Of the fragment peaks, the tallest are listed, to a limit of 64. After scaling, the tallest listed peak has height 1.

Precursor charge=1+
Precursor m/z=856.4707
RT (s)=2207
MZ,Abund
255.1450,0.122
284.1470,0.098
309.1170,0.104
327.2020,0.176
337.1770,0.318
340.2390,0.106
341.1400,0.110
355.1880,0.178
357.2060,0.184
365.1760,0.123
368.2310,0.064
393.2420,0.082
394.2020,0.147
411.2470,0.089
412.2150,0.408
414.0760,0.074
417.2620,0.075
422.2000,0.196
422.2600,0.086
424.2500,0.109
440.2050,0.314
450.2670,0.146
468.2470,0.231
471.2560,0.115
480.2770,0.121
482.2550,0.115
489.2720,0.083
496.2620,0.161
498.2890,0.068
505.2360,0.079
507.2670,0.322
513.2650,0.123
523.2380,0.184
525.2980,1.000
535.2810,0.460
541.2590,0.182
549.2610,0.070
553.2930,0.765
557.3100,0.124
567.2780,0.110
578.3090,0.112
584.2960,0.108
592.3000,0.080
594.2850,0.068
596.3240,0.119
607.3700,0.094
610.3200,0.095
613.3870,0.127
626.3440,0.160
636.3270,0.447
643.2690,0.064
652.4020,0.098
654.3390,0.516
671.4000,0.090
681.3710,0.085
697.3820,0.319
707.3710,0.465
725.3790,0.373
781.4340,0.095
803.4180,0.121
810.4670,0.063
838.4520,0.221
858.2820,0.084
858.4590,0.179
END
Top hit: GEGPVITAL
Assignment confidence: 0.95
Modifications: none
Molecular formula: C38H65N9O13
Calculated mass: 855.4702 Da
Matched intensity: 52%
Backbone bonds with an ion: 6 of 8
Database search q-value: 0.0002
Source protein: Lon protease homolog, mitochondrial (LONP1, P36776)
Observed mass: 855.463 Da
Order not shown by the fragments: G1-G3
Peak identities: b4 = 341.1400 | a5 = 412.2150 | y4 = 417.2620 | b5-H2O = 422.2000 | b5 = 440.2050 | a6 = 525.2980 | b6-H2O = 535.2810 | b6 = 553.2930 | y6 = 613.3870 | a7 = 626.3440 | b7-H2O = 636.3270 | y7-H2O = 652.4020 | b7 = 654.3390 | a8 = 697.3820 | b8-H2O = 707.3710 | b8 = 725.3790 | y8-H2O = 781.4340 | precursor-H2O = 838.4520

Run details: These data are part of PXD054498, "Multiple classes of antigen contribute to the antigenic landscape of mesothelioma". The sample under study is from Homo sapiens. The spectra come from peptides that were not subjected to protease digestion. The experiment used Bruker Daltonics timsTOF series as its mass spectrometer.